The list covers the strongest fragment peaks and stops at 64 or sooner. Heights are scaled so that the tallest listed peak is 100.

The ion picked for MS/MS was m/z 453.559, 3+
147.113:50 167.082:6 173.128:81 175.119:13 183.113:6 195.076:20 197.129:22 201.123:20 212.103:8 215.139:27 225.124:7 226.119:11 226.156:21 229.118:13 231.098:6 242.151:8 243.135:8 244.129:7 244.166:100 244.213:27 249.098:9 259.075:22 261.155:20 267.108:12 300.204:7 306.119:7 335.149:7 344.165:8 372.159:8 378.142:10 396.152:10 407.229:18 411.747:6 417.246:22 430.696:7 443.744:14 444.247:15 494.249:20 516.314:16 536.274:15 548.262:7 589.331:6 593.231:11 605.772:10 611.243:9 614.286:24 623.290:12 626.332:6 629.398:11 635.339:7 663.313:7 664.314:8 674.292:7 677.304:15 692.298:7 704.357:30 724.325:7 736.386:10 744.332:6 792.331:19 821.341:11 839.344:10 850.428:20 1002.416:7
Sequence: IEEHNTVEYPK [99%]
Formula: C60H91N15O21
Calculated mass: 1357.6514 Da
Explained intensity: 36%
Bond coverage: 9 of 10
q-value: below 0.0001
From protein: Coronin (EHI_122800, C4M5M6)
Residues: 1143-1153
Residues whose order the peaks leave open: I1-E2
Fragment assignments:
- 147.113: y1
- 215.139: a2
- 225.124: b2-H2O
- 226.156: y2-H2O
- 243.135: b2
- 244.166: y2
- 378.142: internal-EEH-H2O
- 396.152: internal-EEH
- 407.229: y3
- 494.249: y8++
- 536.274: y4
- 614.286: y10-H2O++
- 635.339: y5
- 724.325: b6
- 736.386: y6
- 850.428: y7

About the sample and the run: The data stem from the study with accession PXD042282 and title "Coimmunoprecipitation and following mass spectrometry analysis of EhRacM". Sample from Entamoeba histolytica HM-1:IMSS. The study asks which proteins bind the Rho small GTPase EhRacM, a negative regulator of macropinocytosis in Entamoeba histolytica. HA-tagged EhRacM and an empty HA vector (mock) were expressed in trophozoites, crosslinked, and immunoprecipitated with anti-HA. Three independent co-IP pairs were analysed by shotgun proteomics. Sample conditions: strain: HM-1:IMSS; material: trophozoites; genotype: empty vector (pEhEx-HA mock); treatment: DSP crosslinking; medium: BIS medium; extract: anti-HA co-immunoprecipitation eluate. Proteins were digested with trypsin. The spectra were recorded on Orbitrap Fusion Lumos.